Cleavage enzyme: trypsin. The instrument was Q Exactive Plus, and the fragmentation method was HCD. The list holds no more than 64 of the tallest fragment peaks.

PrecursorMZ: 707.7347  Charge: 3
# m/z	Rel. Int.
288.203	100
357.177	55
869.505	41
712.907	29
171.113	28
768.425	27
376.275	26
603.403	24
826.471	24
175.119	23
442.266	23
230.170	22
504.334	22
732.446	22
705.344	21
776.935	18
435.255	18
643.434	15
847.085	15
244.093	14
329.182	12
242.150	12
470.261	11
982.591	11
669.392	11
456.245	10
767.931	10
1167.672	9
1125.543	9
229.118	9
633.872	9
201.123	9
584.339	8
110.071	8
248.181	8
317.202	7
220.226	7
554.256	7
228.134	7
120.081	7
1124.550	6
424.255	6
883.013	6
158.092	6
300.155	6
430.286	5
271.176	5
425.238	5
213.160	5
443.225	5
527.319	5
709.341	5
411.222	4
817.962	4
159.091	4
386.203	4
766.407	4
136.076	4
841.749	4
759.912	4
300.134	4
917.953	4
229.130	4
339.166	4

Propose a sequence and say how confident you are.
LGADIVQSAVNAIHEVQK[TMT6plex] (0.99)

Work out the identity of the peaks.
[(110.071, "imm(H)"), (171.113, "b(2)"), (201.123, "internal-DI-CO"), (213.160, "internal-IV"), (228.134, "internal-VQ"), (229.118, "internal-DI"), (230.170, "cleaved tag"), (242.150, "b(3)"), (244.093, "internal-GAD"), (300.155, "internal-ADI"), (329.182, "a(4)"), (339.166, "b(4)-H2O"), (357.177, "b(4)"), (376.275, "y(1)"), (386.203, "internal-VQSA"), (435.255, "y(5)^2"), (442.266, "a(5)"), (456.245, "internal-DIVQ"), (470.261, "b(5)"), (504.334, "y(2)"), (527.319, "y(7)^2"), (584.339, "y(8)^2"), (603.403, "y(3)"), (633.872, "y(9)^2"), (669.392, "y(10)^2"), (712.907, "y(11)^2"), (732.446, "y(4)"), (766.407, "b(8)-H2O"), (767.931, "y(12)-H2O^2"), (768.425, "y(12)-NH3^2"), (776.935, "y(12)^2"), (817.962, "y(13)-NH3^2"), (826.471, "y(13)^2"), (869.505, "y(5)"), (883.013, "y(14)^2"), (982.591, "y(6)"), (1167.672, "y(8)")]

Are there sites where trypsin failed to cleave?
Missed cleavages: none.